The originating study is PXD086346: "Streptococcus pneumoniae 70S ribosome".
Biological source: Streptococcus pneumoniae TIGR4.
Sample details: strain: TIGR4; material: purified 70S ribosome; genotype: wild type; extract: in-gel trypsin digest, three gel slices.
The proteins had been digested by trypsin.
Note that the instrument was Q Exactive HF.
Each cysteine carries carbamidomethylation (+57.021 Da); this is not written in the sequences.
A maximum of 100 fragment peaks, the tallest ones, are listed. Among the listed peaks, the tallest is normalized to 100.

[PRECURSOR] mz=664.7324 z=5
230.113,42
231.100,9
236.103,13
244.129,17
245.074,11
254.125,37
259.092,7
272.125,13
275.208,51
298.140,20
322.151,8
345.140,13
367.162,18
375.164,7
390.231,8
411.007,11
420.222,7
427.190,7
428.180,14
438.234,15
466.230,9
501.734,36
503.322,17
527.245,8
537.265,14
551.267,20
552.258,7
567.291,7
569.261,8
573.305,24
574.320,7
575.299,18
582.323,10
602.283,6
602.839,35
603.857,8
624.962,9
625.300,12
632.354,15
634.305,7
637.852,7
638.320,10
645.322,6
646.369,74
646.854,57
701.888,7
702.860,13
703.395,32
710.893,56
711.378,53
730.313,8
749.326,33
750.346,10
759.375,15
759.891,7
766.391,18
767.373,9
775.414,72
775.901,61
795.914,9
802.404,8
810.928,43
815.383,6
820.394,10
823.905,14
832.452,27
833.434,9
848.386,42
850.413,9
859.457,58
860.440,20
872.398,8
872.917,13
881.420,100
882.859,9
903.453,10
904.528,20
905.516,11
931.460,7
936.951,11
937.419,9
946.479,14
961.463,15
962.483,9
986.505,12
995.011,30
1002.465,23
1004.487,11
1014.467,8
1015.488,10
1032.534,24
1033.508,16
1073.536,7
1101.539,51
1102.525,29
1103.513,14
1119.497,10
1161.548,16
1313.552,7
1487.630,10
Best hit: ETPGVPSHPSQDVPSSPAEESGSRPGPGPVRPK - 90%
Modifications: none
Formula: C141H223N43O50
Theoretical neutral mass: 3318.6229 Da
Protein: Endolytic murein transglycosylase (mltG, Q8CYJ8)
Residues: 87-119
Organism: Streptococcus pneumoniae
Order taken from the database: E1-T2, P3-V13, G22-R24, P25-K33
Peak identities: 904.53 y9, 602.84 y12 2+, 646.37 y13 2+, 710.89 y14 2+, 775.41 y15 2+, 810.93 y16 2+, 859.46 y17 2+, 573.31 y17 3+, 946.48 y19 2+, 995.01 y20 2+, 231.10 b2, 850.41 b17 2+, 637.85 y13-NH3 2+, 701.89 y14-H2O 2+, 766.39 y15-H2O 2+, 802.40 y16-NH3 2+, 986.51 y20-NH3 2+, 367.16 b4-H2O, 466.23 b5-H2O, 272.13 internal-PSS, 298.14 internal-PAE, 322.15 internal-PSH, 428.18 internal-PSQD, 438.23 internal-PGVPS, 527.25 internal-PSQDV, 569.26 internal-PSSPAE, 575.30 internal-PGVPSH